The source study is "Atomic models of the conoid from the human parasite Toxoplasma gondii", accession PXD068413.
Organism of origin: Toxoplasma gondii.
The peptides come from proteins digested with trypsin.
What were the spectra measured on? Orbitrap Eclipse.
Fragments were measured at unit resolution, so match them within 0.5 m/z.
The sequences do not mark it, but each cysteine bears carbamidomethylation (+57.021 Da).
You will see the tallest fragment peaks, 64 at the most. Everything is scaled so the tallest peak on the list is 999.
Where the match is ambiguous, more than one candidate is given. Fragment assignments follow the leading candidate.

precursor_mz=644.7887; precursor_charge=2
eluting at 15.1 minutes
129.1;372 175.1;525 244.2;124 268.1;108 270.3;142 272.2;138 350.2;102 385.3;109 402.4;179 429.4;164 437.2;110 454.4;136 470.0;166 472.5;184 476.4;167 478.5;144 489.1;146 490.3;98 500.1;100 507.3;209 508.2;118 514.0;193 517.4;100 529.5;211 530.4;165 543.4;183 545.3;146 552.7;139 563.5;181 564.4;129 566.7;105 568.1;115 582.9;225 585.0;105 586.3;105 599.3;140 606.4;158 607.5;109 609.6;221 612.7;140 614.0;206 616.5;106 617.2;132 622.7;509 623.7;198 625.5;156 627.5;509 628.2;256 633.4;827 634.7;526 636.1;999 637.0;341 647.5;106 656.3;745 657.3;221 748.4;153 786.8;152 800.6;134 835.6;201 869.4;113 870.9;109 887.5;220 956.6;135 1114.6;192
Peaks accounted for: y1 (175.1) | b2 (268.1) | y3-NH3 (385.3) | y3 (402.4) | b4 (454.4) | y5 (633.4) | parent-H2O++ (636.1) | b6 (656.3) | b6 isotope (657.3) | y6 (748.4) | y7 (835.6) | b8-H2O (869.4) | b8 (887.5) | b10 (1114.6)
Peptide: [-17.0265]-QRGESDACLNR
Confidence: very high, 99%
Formula: C49H81N19O20S
Monoisotopic mass: 1287.5626 Da
Precursor error: +0.2 ppm
Matched intensity: 35%
Backbone bonds with an ion: 6 of 10
From protein: 40S ribosomal protein S21 (RPS21, A0A125YS46)
Residues: 60-70